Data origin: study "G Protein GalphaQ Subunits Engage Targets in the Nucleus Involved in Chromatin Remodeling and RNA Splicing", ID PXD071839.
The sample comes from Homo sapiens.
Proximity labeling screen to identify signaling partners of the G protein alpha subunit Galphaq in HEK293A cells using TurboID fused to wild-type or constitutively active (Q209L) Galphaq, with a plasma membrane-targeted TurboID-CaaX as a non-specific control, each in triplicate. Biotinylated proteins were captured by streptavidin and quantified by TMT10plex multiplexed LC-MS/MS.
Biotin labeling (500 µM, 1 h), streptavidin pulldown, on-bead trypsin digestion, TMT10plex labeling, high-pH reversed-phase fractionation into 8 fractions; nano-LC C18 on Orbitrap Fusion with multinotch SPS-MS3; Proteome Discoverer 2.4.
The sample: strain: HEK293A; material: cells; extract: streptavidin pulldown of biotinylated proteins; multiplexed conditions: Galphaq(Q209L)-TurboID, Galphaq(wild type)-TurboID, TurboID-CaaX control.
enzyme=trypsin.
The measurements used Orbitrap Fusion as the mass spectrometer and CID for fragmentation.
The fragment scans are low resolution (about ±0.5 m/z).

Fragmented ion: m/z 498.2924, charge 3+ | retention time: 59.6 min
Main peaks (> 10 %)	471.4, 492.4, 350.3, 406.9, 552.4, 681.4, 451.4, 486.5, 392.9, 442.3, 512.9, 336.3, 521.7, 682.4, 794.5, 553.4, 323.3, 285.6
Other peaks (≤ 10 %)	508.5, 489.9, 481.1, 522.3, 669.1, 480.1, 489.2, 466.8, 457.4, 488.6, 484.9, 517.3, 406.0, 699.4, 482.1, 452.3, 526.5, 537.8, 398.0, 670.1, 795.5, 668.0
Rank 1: (tmtpro)-HQEIETK(tmtpro) - very high, 99%
Calculated monoisotopic mass: 1491.8542 Da | Error: +0.8 ppm | Explained intensity: 74% | Bond coverage: 5 of 6 | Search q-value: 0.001 | From protein: Centriole and centriolar satellite protein OFD1 (OFD1, O75665) | Species: Homo sapiens | Observed mass: 1491.855 Da
Identified fragments: {"b3^2+": 350.3, "b4^2+": 406.9, "b1": 442.3, "y1": 451.4, "y1 13C": 452.3, "b5^2+": 471.4, "p-18^3+": 492.4, "b6-18^2+": 512.9, "b6^2+": 521.7, "y6^2+": 526.5, "y2": 552.4, "y2 13C": 553.4, "y3": 681.4, "y3 13C": 682.4, "b3": 699.4, "y4": 794.5, "y4 13C": 795.5}